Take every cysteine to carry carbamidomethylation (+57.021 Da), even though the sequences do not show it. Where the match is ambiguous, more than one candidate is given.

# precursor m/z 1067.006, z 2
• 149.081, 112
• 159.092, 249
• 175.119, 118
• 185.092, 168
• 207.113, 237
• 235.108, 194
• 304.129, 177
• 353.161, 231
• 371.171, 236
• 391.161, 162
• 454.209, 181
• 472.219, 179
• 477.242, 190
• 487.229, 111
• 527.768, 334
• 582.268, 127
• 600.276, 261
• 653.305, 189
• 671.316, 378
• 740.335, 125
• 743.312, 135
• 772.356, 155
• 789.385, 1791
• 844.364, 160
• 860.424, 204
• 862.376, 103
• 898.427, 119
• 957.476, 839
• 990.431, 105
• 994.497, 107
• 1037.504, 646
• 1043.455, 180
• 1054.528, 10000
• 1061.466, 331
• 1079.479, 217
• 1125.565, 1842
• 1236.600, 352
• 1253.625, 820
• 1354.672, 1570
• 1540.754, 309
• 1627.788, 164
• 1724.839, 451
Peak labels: imm W at 159.092; y1 at 175.119; int(SP) at 185.092; a2 at 207.113; b2 at 235.108; b3-H2O at 304.129; int(PSW-H2O) at 353.161; int(PSW) at 371.171; b4-H2O at 391.161; int(PSWT) at 472.219; y4 at 477.242; int(WTQA) at 487.229; y10++ at 527.768; int(PSWTQ) at 600.276; int(PSWTQA) at 671.316; y7-NH3 at 772.356; y7 at 789.385; y8 at 860.424; b8-H2O at 862.376; y9 at 957.476; b9-H2O at 990.431; y10-NH3 at 1037.504; y10 at 1054.528; b10-H2O at 1061.466; b10 at 1079.479; y11 at 1125.565; y12-NH3 at 1236.600; y12 at 1253.625; y13 at 1354.672; y14 at 1540.754; y15 at 1627.788; y16 at 1724.839
First choice: SFSSPSWTQAPPAPSQSQSR
Probability: 0.99
Molecular formula: C92H137N27O32
Cleavages seen: 13 of 19
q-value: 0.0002
Protein: Single-stranded DNA-binding protein (LOC112274276, A9T9Z2)
Location: 227-246
Order not shown by the fragments: S1-F2, P14-Q16, S17-S19

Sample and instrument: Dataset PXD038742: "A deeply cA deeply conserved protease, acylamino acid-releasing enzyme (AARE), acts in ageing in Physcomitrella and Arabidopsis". Recorded for this sample: organism: Physcomitrella patens. Protein cleavage by trypsin. Instrument of acquisition: Q Exactive.